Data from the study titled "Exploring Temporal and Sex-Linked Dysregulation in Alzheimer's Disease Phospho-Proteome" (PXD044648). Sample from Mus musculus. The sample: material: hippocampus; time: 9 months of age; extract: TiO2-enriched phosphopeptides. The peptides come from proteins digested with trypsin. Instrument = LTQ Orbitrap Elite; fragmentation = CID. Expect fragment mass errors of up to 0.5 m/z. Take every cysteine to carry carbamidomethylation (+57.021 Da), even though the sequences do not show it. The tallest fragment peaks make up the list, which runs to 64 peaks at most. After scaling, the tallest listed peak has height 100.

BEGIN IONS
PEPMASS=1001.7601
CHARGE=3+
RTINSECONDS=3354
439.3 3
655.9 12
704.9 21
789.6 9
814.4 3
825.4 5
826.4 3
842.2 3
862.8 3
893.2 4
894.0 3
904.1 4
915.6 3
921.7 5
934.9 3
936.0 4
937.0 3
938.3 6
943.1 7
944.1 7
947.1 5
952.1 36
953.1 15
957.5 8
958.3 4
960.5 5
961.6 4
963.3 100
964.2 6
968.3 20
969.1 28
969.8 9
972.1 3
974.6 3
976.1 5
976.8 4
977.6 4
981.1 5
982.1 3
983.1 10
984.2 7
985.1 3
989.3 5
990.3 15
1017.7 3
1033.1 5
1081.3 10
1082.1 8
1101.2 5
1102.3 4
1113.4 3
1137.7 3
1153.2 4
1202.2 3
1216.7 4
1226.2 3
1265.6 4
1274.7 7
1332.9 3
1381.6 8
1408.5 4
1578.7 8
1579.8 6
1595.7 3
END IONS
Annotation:
mz,ion
439.3,b4-NH3
655.9,y11-H3PO4^2
704.9,y11^2
789.6,b14-H2O^2
825.4,b7-NH3
826.4,b7-NH3 iso1
952.1,y7
953.1,y7 iso1
1081.3,y18^2
1274.7,y21^2
1332.9,y23-H3PO4^2
1381.6,y23^2
1408.5,y11
1595.7,b14
Best hit: QITIEQEPLGNKEDPEDDS[+79.9663]EDEHQK (90%)
PTMs: phosphorylation on S19; Molecular formula: C120H188N33O55P; Precursor error: -2.7 ppm; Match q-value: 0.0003; Protein: Solute carrier family 28 member 3 (Slc28a3, Q9ERH8); Measured neutral mass: 3002.258 Da; Order not shown by the fragments: Q1-I2, T3-I4, E5-E7, P8-D14, P15-D18, S19-K25